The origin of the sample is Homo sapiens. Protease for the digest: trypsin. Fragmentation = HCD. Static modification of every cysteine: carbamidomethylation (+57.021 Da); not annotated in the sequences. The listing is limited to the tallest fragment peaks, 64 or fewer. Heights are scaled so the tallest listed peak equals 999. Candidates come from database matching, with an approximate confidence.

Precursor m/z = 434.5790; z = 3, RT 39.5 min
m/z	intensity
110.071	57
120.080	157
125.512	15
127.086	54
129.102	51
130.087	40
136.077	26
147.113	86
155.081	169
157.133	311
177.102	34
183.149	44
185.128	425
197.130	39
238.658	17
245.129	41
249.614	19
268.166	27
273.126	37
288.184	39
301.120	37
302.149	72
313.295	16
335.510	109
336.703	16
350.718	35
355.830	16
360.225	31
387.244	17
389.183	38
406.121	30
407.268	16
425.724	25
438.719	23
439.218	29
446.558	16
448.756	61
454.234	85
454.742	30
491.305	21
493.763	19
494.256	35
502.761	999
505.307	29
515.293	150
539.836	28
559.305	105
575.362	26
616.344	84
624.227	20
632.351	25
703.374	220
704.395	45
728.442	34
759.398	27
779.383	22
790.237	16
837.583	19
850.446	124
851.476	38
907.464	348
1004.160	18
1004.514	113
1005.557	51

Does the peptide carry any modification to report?
No modification to report.

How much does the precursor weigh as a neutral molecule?
M = (m/z − 1.00728) × 3 = 1300.715 Da.

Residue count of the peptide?
A total of 12 residues.

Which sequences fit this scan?
LALPGFSTPRDK
Probability correct: 0.99

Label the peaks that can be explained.
y1 +K at 147.113; y4 +PRD at 515.293; y5 +T at 616.344; y6 +S at 703.374; y7 +F at 850.446; y7^2 at 425.724; y8 +G at 907.464; y8^2 at 454.234; y9 +P at 1004.514; y9^2 at 502.761; y9^3 at 335.510; y10^2 +L at 559.305; b2 +LA at 185.128; y1-H2O at 129.102; y1-NH3 at 130.087; a2 at 157.133; PG-CO internal at 127.086; PG internal at 155.081; LPG internal at 268.166; PGF internal at 302.149; PGFS internal at 389.183; immonium F at 120.080